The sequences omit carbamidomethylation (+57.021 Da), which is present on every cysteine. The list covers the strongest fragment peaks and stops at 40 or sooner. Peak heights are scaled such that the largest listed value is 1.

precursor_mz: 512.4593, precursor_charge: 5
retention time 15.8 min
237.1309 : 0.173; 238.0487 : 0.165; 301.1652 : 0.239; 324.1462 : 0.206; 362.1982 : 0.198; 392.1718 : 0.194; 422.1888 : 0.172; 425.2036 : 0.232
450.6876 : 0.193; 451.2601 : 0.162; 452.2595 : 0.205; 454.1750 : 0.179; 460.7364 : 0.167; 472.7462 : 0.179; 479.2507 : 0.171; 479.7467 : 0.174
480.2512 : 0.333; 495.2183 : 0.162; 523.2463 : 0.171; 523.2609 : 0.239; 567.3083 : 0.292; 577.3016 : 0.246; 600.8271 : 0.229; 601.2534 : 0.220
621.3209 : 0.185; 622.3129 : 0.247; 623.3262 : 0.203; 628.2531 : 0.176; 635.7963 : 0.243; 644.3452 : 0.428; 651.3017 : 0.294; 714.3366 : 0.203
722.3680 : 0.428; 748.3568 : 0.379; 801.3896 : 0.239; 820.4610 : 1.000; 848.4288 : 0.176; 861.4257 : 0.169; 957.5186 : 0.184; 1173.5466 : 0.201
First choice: TPVSSLHPEPPESGVSHPRPEPPK (prob. 90%)
PTMs: none | Monoisotopic mass: 2557.2925 Da | Matched intensity: 39% | Backbone bonds with an ion: 7 of 23 | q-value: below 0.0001
Fragment assignments: {"internal PRPE": 480.2512, "b10^2+": 523.2609, "y5": 567.3083, "internal PRPEP": 577.3016, "y11^2+": 600.8271, "y12^2+": 644.3452, "b7": 722.3680, "b16^2+": 801.3896, "y7": 820.4610, "y16-H2O^2+": 861.4257, "y8": 957.5186}

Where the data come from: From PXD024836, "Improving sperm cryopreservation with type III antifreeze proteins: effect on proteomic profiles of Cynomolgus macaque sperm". Digestion was done with trypsin. These spectra were measured on timsTOF Pro.